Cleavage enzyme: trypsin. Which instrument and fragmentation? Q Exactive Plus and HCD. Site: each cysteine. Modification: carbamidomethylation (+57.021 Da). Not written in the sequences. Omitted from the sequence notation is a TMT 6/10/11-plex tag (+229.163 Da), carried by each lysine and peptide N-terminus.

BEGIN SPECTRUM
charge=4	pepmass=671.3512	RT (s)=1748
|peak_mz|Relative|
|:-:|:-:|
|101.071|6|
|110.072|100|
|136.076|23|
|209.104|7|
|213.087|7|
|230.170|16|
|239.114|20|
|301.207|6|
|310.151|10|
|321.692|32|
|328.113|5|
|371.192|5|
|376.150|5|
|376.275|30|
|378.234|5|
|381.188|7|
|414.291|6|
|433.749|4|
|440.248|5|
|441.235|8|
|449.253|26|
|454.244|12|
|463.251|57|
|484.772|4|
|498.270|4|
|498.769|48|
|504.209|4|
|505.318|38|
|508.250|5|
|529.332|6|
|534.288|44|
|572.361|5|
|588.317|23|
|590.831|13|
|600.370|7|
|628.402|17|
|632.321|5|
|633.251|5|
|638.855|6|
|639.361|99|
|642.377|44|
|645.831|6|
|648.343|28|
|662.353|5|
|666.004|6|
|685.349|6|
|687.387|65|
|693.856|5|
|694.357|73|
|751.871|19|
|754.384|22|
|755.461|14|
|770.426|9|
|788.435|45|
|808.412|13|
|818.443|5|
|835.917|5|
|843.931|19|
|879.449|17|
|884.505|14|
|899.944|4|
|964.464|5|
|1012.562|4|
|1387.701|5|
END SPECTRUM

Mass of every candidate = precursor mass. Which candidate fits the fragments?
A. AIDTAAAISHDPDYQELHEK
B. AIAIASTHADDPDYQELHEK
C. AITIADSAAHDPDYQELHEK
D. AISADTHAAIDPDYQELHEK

D fits best.

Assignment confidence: confident, 99%
Peak identities:
  376.28 y1
  505.32 y2
  642.38 y3
  321.69 y3²⁺
  755.46 y4
  378.23 y4²⁺
  884.51 y5
  1012.56 y6
  588.32 y7²⁺
  645.83 y8²⁺
  1387.70 y9
  694.36 y9²⁺
  751.87 y10²⁺
  808.41 y11²⁺
  843.93 y12²⁺
  879.45 y13²⁺
  632.32 y14³⁺
  666.00 y15³⁺
  301.21 b1
  414.29 b2
  572.36 b4
  687.39 b5
  788.44 b6
  463.25 b7²⁺
  498.77 b8²⁺
  534.29 b9²⁺
  590.83 b10²⁺
  648.34 b11²⁺
  754.38 b13²⁺
  835.92 b14²⁺
  899.94 b15²⁺
  964.46 b16²⁺
  433.75 y5-H2O²⁺
  498.27 y6-NH3²⁺
  685.35 y9-H2O²⁺
  770.43 b6-H2O
  454.24 b7-H2O²⁺
  209.10 internal-HA
  213.09 internal-DP
  239.11 internal-TH
  310.15 internal-THA
  328.11 internal-DPD
  371.19 internal-QEL
  376.15 internal-PDY
  381.19 internal-THAA
  504.21 internal-PDYQ
  508.25 internal-QELH
  633.25 internal-PDYQE
  101.07 immonium Q
  110.07 immonium H
  136.08 immonium Y
  230.17 whole tag